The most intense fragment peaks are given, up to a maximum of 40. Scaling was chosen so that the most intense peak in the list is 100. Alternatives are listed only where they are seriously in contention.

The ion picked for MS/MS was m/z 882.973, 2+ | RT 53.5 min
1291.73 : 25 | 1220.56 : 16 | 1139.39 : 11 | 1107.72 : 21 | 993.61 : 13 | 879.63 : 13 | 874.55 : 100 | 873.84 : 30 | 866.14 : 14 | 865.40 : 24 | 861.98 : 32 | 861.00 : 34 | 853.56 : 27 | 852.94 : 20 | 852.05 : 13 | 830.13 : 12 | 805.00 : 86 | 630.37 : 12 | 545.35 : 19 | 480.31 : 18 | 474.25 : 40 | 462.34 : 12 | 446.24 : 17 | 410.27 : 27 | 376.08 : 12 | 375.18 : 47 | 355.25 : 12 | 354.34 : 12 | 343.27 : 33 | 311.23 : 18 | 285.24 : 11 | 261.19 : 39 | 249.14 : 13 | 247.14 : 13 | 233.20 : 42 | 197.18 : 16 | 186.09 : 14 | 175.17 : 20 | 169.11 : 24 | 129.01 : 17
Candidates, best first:
1) M[+15.9949]INVALNNGTLQHPVK | near certain, 99%
Mods: oxidation on M1
Elemental formula: C76H129N23O23S
Theoretical neutral mass: 1763.9352 Da
Intensity explained: 42%
Bonds covered: 9 of 15
Neutral mass: 1763.931 Da
Peptide ends: one end was not made by the enzyme
Order not shown by the fragments: M1-I2, G9-Q12, P14-K16
Interpreted peaks: y3 +PVK = 343.27 | y4 +H = 480.31 | y8 = 879.63 | y9 +N = 993.61 | y10 +N = 1107.72 | y11 +L = 1220.56 | y12 +A = 1291.73 | b2 +M[+15.9949]I = 261.19 | b3 +N = 375.18 | b4 +V = 474.25 | b5 +A = 545.35 | y4-H2O = 462.34 | a2 = 233.20 | a4 = 446.24 | a6 = 630.37 | p-H2O++ = 873.84 | b3 isotope = 376.08

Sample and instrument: This sample is of Salmonella phage SPN3US origin. The peptides result from digestion with trypsin. For these measurements the instrument was Orbitrap Fusion Lumos. Fragment masses are of low resolution, good to about 0.5 m/z.